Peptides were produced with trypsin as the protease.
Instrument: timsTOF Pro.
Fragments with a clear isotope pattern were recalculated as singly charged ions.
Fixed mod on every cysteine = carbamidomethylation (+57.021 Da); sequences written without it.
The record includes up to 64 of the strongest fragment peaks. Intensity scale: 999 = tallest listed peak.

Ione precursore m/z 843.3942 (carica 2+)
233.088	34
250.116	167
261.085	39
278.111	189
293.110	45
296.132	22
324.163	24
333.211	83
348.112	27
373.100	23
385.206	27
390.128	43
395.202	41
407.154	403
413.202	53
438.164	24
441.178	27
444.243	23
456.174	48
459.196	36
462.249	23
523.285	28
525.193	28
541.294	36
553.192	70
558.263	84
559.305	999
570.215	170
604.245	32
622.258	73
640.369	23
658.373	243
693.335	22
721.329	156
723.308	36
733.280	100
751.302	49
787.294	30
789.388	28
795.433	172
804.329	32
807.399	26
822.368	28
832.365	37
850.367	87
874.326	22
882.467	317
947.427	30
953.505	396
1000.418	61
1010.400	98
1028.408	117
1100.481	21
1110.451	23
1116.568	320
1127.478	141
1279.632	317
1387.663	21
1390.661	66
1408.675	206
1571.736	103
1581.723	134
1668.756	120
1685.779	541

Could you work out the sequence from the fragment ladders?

With a charge of 2+, the precursor at m/z 843.3942 amounts to 1684.774 Da as a neutral molecule.

y ladder, starting at 19.018 for water plus a proton, read from the C-terminus:
y 333.211: +314.193 = a gap that fits K + W (order open)
y 462.249: +129.038 = E
y 559.305: +97.056 = P
y 658.373: +99.068 = V
y 795.433: +137.060 = H
y 882.467: +87.034 = S
y 953.505: +71.038 = A
y 1116.568: +163.063 = Y
y 1279.632: +163.064 = Y
y 1408.675: +129.043 = E
y 1571.736: +163.061 = Y
Whole peptide (MH+) minus the last y ion: 114.05 = N

b-ion ladder, read starting at the N-terminus, from a single proton (1.007):
b2 278.111: +277.104 = a gap that fits N + Y (order open)
b3 407.154: +129.043 = E
b4 570.215: +163.061 = Y
b5 733.280: +163.065 = Y
b6 804.329: +71.049 = A
b8 1028.408: +224.079 = a gap that fits H + S (order open)
b9 1127.478: +99.070 = V

These singly charged ions give only part of the sequence: NYEYYASHVPE[314.193 Da].

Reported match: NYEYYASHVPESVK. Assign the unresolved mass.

- SVK: calculated 314.195, observed 314.193
Total: 1684.773 Da calculated, 1684.774 Da from the precursor.

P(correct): 99%
Fragment matches: 559.305 (y5); 1685.779 (precursor); 407.154 (b3); 953.505 (y9); 1116.568 (y10); 1279.632 (y11); 882.467 (y8); 658.373 (y6); 1408.675 (y12); 278.111 (b2); 795.433 (y7); 570.215 (b4); 250.116 (a2); 1127.478 (b9); 1028.408 (b8); 1571.736 (y13); 733.280 (b5); 1010.400 (b8-H2O); 333.211 (y3); 553.192 (b4-NH3); 1390.661 (y12-H2O); 1000.418 (a8); 413.202 (int. VPES); 456.174 (int. YEY); 293.110 (int. YE); 390.128 (b3-NH3); 395.202 (int. ASHV); 261.085 (b2-NH3); 541.294 (y5-H2O); 459.196 (int. YASH); 604.245 (b10-NH3++); 804.329 (b6); 787.294 (b6-NH3); 438.164 (int. YEY-H2O); 324.163 (int. SHV); 444.243 (y4-H2O); 1110.451 (b9-NH3); 462.249 (y4); 640.369 (y6-H2O); 296.132 (int. ASH); 874.326 (b7-NH3)